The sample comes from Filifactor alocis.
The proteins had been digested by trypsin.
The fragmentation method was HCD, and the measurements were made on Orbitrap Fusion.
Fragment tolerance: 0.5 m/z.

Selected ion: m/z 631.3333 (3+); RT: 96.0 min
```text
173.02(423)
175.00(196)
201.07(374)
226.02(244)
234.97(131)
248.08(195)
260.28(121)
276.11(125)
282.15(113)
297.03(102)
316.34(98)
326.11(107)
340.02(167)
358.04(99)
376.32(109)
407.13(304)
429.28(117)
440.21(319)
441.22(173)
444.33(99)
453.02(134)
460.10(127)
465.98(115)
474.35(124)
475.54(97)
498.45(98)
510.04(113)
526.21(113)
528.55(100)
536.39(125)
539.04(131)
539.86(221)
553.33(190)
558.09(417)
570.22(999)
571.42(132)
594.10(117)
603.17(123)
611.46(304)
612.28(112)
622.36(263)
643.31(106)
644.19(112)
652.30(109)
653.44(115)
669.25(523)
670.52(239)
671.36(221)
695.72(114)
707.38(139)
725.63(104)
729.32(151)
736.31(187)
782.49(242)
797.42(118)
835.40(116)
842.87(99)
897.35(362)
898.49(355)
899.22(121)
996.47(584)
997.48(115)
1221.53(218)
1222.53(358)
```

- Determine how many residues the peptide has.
  16 residues in total.

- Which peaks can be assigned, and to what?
  y4 at 570.22 | y8 at 996.47 | y5 at 669.25 | a2 at 173.02 | b5 at 558.09 | b2 at 201.07 | y7 at 897.35 | y3 at 407.13 | y10++ at 611.46 | y10 at 1221.53 | y1 at 175.00 | y2 at 276.11 | y8 iso1 at 997.48 | a6 at 643.31 | b9++ at 498.45

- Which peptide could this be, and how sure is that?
  * SLEEVLPQVDIVYMTR	99%

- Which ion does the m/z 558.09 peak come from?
  For m/z 558.09, the assignment is b5: the first 5 residues (SLEEV), charge 1+.